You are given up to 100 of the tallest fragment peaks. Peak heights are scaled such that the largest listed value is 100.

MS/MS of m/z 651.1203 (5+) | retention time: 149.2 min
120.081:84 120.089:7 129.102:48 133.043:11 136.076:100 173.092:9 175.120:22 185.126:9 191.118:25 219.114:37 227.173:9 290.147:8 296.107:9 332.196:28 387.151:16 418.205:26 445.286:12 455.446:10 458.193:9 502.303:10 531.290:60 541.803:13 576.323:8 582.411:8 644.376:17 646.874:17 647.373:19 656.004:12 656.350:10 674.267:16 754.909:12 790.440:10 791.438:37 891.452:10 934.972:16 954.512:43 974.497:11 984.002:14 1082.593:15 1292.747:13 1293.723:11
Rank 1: FALLMTNC[+57.0215]YATPSSN[+0.9840]ATDPLKYFIIQDR (90%)
Modifications: carbamidomethylation on C8 and deamidation on N15 | Elemental formula: C146H223N35O45S2 | Calculated mass: 3250.5679 Da | Backbone bonds with an ion: 18 of 27 | Species: Homo sapiens | Precursor neutral mass: 3250.565 Da
Assignments: 120.081 (immonium F) | 133.043 (immonium C(cam)) | 136.076 (immonium Y) | 173.092 (internal AT) | 175.120 (y1) | 191.118 (a2) | 219.114 (b2) | 290.147 (y2) | 332.196 (b3) | 387.151 (internal PSSN[+0.9840]) | 418.205 (y3) | 445.286 (b4) | 458.193 (internal PSSN[+0.9840]A) | 502.303 (internal PLKY) | 531.290 (y4) | 541.803 (y8²⁺) | 576.323 (b5) | 644.376 (y5) | 646.874 (y10²⁺) | 647.373 (y10²⁺ 13C) | 656.004 (y17³⁺) | 754.909 (y12²⁺) | 790.440 (y13²⁺) | 791.438 (y6) | 891.452 (y15²⁺) | 934.972 (y16²⁺) | 954.512 (y7) | 974.497 (y17-H2O²⁺) | 1082.593 (y8) | 1292.747 (y10)

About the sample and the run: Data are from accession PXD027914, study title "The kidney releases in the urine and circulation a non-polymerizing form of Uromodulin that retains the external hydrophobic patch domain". The sample was taken from Homo sapiens. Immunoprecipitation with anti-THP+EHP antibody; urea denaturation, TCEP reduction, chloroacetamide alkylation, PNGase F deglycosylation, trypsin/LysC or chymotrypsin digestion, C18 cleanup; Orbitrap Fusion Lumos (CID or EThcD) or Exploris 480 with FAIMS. Sample details: material: urine; method: Orbitrap Exploris 480, FAIMS 3 compensation voltages, 180 min gradient. The peptides result from digestion with trypsin. The fragments were produced by HCD.